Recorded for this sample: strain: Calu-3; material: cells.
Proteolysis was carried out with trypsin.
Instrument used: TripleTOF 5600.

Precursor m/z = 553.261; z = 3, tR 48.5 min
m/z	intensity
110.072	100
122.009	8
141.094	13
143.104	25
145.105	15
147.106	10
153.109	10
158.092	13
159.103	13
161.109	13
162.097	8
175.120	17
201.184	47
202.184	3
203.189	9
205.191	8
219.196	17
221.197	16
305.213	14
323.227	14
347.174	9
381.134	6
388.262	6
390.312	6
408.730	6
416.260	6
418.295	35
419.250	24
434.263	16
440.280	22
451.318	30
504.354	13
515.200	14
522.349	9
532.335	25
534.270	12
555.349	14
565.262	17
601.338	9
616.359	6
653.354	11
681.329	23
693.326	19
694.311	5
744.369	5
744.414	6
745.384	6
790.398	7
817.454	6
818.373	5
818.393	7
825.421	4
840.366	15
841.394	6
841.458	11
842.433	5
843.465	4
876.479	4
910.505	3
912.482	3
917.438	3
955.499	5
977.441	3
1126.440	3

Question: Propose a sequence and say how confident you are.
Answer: (itraq8)-NLC(mmts)HFQALGC(mmts)R (confidence 0.99)

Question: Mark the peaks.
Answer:
m/z 110.072: imm(H)
m/z 158.092: y1-17
m/z 175.120: y1
m/z 305.213: intact tag
m/z 381.134: y3
m/z 419.250: b1
m/z 504.354: a2
m/z 532.335: b2
m/z 565.262: y5
m/z 653.354: a3
m/z 681.329: b3
m/z 693.326: y6
m/z 790.398: a4
m/z 818.393: b4
m/z 977.441: y8
m/z 1126.440: y9

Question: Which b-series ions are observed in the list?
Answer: b1, b2, b3 and b4.

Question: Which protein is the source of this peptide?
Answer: Pyrroline-5-carboxylate reductase 3 (PYCR3, Q53H96), residues 47 to 57.

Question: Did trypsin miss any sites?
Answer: There are none.

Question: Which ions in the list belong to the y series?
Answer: y1, y3, y5, y6, y8 and y9.